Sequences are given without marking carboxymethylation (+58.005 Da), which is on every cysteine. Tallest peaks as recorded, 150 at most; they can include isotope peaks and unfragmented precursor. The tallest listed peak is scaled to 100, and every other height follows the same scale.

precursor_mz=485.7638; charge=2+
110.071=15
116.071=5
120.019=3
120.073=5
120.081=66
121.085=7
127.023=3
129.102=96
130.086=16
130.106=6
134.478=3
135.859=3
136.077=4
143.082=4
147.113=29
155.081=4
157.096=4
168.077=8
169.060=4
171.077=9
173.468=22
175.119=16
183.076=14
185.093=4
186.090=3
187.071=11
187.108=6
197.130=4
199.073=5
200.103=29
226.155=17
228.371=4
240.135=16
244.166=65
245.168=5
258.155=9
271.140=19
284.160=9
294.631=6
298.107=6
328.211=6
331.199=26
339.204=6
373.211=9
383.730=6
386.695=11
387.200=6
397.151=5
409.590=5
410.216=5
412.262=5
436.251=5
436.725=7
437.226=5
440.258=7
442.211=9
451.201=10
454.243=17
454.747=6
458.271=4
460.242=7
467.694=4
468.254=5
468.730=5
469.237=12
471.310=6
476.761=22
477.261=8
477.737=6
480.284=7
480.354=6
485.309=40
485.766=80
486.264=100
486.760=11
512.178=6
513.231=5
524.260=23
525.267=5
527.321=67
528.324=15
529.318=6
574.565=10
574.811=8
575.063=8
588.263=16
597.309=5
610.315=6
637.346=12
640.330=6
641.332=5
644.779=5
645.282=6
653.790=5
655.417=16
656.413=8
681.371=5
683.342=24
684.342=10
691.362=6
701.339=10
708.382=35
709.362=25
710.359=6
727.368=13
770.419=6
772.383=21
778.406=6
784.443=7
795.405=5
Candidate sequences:
#1 EGDIPKSPK (fairly confident)
Modified residues: none
Elemental formula: C42H71N11O15
Mass error: -0.1 ppm
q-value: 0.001
Organism: Homo sapiens
Precursor neutral mass: 969.513 Da
Residues whose order the peaks leave open: E1-G2, D3-K6
Marked peaks:
y1-H2O+: 129.102
y1-NH3+: 130.086
y1-H2O+ isotope: 130.106
y1+: 147.113
b2-H2O+: 169.060
b2+: 187.071
y2-H2O+: 226.155
y2+: 244.166
y2+ isotope: 245.168
y3+: 331.199
y7-H2O++: 383.730
precursor-H2O++: 476.761
precursor-H2O++ isotope: 477.261
precursor++: 485.766
b6+: 640.330
b6+ isotope: 641.332
b7-H2O+: 709.362
b7-H2O+ isotope: 710.359
b7+: 727.368

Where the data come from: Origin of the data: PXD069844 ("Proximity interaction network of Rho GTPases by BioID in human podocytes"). Source species: Homo sapiens. Sample details: material: immortalized podocytes, streptavidin pulldown; treatment: BioID bait Rac1; genotype: nucleotide-free mutant. The peptides come from proteins digested with trypsin. The experiment used Orbitrap Fusion as its mass spectrometer.